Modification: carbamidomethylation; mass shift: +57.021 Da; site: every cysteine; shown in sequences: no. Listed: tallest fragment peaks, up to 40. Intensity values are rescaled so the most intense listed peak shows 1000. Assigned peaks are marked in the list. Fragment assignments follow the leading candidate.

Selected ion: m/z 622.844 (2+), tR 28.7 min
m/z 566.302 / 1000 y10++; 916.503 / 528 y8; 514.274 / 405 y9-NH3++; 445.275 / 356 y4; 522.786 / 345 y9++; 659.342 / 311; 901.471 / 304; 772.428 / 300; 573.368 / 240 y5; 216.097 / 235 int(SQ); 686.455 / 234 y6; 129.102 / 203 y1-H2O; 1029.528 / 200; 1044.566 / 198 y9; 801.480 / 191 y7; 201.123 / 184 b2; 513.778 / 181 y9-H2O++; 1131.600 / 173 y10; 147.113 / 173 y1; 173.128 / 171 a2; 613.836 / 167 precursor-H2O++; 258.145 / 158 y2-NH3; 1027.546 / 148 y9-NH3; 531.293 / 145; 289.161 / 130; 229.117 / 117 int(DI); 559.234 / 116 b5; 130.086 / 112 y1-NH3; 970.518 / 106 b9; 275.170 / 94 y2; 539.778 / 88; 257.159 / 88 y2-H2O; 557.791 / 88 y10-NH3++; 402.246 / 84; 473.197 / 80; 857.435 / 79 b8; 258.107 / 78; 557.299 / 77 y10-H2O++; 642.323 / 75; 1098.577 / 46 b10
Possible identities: {"LSQDDIKGIQK": "very high"}
PTMs: none; Formula: C53H93N15O19; Share of listed intensity explained: 78%; Source protein: Matrilysin (MMP7, P09237); Position in protein: 246-256; Organism: Homo sapiens; Residues whose order the peaks leave open: none

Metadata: The sample comes from Homo sapiens. Peptides were generated by digestion with trypsin. Frag. method: HCD.